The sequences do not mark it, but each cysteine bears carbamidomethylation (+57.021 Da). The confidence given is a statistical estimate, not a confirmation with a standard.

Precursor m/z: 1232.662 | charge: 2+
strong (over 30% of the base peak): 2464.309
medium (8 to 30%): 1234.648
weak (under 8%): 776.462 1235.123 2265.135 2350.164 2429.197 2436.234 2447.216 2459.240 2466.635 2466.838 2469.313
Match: DLLLAIHPPNYIVLWNADTGTK
P(correct): 0.60
Peak identities:
* 2464.309 = precursor
* 776.462 = b7

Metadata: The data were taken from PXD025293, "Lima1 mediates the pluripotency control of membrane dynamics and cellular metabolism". The analysed material came from Mus musculus. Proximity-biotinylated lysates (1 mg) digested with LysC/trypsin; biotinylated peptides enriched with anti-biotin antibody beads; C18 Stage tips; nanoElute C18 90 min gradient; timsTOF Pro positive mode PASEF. Conditions of this sample: treatment: proximity-dependent biotinylation of Lima1 interactors; extract: anti-biotin antibody enrichment of biotinylated peptides. The sample was digested using trypsin. Measured on timsTOF Pro. Processing: isotope clusters collapsed and converted to charge 1; other peaks left as measured.